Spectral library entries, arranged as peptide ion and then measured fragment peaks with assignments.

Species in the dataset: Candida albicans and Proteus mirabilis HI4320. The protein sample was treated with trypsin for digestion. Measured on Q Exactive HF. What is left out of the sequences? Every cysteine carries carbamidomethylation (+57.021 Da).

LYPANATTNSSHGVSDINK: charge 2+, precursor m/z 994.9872
	1712.82 (13) [y17]
	1695.77 (5)
	1615.78 (9) [y16]
	1544.72 (10) [y15]
	1452.67 (5)
	1430.69 (14) [y14]
	1359.65 (29) [y13]
	1339.58 (15)
	1322.57 (5)
	1284.58 (6)
	1258.60 (27) [y12]
	1242.56 (7)
	1241.58 (6) [y12-NH3]
	1240.58 (4)
	1171.50 (10)
	1157.55 (20) [y11]
	1140.51 (6)
	1137.53 (10)
	1109.52 (4)
	1099.50 (4)
	1057.46 (7)
	1043.51 (20) [y10]
	1038.46 (10)
	998.45 (5)
	986.41 (12)
	981.44 (9)
	969.43 (6)
	963.43 (5)
	956.48 (18) [y9]
	953.44 (4)
	938.46 (4) [y18++]
	931.49 (8)
	897.40 (5)
	885.37 (8)
	869.45 (31) [y8]
	856.91 (19) [y17++]
	855.39 (6)
	852.43 (5) [y8-NH3]
	848.40 (9) [y17-NH3++]
	808.38 (5) [b16++]
	784.35 (14)
	772.87 (8) [y15++]
	756.35 (5)
	732.39 (52) [y7]
	723.34 (4)
	683.31 (5)
	675.37 (9) [y6]
	671.31 (5)
	670.29 (17)
	653.29 (5)
	609.30 (6)
	583.25 (6)
	582.26 (5)
	576.30 (38) [y5]
	556.27 (5) [PANATT internal]
	538.26 (8)
	520.25 (6)
	514.26 (4)
	496.21 (9)
	489.26 (14) [y4]
	472.24 (7) [y4-NH3]
	455.23 (10) [PANAT internal]
	450.23 (4)
	438.20 (6)
	437.21 (17)
	427.23 (6) [b4-H2O]
	420.19 (10)
	410.21 (5)
	374.24 (27) [y3]
	359.15 (6) [GVSD internal]
	354.18 (52) [PANA internal]
	337.15 (8)
	332.16 (5) [YPA internal]
	326.18 (16)
	316.15 (4) [SDI internal]
	287.14 (5) [NAT internal]
	284.15 (10)
	283.14 (100) [PAN internal]
	277.15 (29) [b2]
	269.12 (8) [NAT-H2O internal]
	261.16 (69) [y2]
	261.12 (7) [YP internal]
	257.12 (5) [ANA internal]
	255.14 (6)
	249.16 (75) [a2]
	244.13 (20) [y2-NH3]
	243.15 (8) [y2-H2O]
	238.12 (4)
	228.13 (6) [IN internal]
	226.12 (22)
	209.09 (9)
	186.12 (7)
	186.09 (14) [AN internal]
	169.10 (60) [PA internal]
	158.09 (7) [AN-CO internal]
	147.11 (18) [y1]
	141.10 (39) [PA-CO internal]
	136.08 (78) [imm Y]
	130.09 (11) [y1-NH3]
	129.10 (37) [y1-H2O]
Estimated confidence: 0.99